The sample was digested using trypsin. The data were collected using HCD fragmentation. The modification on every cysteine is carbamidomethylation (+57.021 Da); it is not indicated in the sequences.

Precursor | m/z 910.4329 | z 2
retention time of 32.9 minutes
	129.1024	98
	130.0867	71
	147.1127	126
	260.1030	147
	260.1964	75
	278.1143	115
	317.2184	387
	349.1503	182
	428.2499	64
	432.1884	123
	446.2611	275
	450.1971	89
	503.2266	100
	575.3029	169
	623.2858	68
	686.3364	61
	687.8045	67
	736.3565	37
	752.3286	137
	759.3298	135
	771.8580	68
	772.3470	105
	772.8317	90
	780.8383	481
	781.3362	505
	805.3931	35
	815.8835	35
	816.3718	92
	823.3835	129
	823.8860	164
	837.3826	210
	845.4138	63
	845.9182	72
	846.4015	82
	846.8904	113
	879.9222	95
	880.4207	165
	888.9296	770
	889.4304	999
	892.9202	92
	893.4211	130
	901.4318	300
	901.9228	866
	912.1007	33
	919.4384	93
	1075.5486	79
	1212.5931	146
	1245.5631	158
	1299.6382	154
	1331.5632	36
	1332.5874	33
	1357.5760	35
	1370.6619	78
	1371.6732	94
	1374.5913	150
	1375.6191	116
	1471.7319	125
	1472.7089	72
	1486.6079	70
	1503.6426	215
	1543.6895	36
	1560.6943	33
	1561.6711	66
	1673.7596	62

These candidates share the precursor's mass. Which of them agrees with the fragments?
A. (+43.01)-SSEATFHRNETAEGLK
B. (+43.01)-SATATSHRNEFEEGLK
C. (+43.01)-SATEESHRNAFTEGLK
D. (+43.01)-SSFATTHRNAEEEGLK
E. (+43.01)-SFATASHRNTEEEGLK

Answer E: (+43.01)-SFATASHRNTEEEGLK.

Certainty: confident
Assigned peaks:
y_1-H2O	129.10
y_1-NH3	130.09
y_1	147.11
b_2-H2O	260.10
y_2	260.20
b_2	278.11
y_3	317.22
b_3	349.15
y_4-H2O	428.25
b_4-H2O	432.19
y_4	446.26
b_4	450.20
b_5-H2O	503.23
y_5	575.30
b_11^2	623.29
y_6-H2O	686.34
b_12^2	687.80
y_13^2	736.36
b_13^2	752.33
b_14^2	780.84
b_14^2 M+1	781.34
y_7	805.39
b_15^2	837.38
y_15^2	845.41
y_15^2 M+1	845.92
b_8	901.43
p-NH3^2	901.92
y_8	919.44
y_9	1075.55
y_10	1212.59
b_11	1245.56
y_11	1299.64
b_12-NH3	1357.58
y_12	1370.66
y_12 M+1	1371.67
b_12	1374.59
y_13	1471.73
b_13-NH3	1486.61
b_13	1503.64
b_15	1673.76